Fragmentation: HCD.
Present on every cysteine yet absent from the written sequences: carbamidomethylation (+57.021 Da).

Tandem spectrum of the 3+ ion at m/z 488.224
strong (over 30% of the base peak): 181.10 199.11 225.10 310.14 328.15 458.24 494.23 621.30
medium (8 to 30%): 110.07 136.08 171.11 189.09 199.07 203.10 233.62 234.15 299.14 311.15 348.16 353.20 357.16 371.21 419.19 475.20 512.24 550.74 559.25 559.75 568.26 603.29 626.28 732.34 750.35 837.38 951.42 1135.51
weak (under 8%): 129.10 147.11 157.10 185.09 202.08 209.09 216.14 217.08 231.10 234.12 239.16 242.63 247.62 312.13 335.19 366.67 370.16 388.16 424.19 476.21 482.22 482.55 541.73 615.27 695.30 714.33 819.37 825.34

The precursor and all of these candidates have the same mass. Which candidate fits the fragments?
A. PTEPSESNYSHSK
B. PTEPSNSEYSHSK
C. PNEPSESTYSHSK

Choice B (PTEPSNSEYSHSK). For the b and y ions, the match counts are 14 for A, 18 for B and 8 for C.

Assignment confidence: firm
Fragment matches:
H immonium 110.07
y1-H2O 129.10
Y immonium 136.08
y1 147.11
internal PS-CO 157.10
a2 171.11
b2-H2O 181.10
internal PS 185.09
internal SE-CO 189.09
internal SE-H2O 199.07
b2 199.11
internal SN 202.08
internal TE-CO 203.10
y2-H2O 216.14
internal SE 217.08
internal SH 225.10
internal TE 231.10
y2 234.15
internal PSN 299.14
b3-H2O 310.14
y5^2 311.15
internal SHS 312.13
b3 328.15
y3-H2O 353.20
y6-H2O^2 366.67
internal YSH-H2O 370.16
y3 371.21
internal YSH 388.16
y7^2 419.19
y4 458.24
internal YSHS 475.20
y8^2 476.21
p-H2O^3 482.22
p-NH3^3 482.55
b5-H2O 494.23
b5 512.24
y10-H2O^2 559.25
y10-NH3^2 559.75
y10^2 568.26
y5-H2O 603.29
b11^2 615.27
y5 621.30
b6 626.28
b7-H2O 695.30
y6-H2O 732.34
y6 750.35
y7-H2O 819.37
b8-NH3 825.34
y7 837.38
y8 951.42
y10 1135.51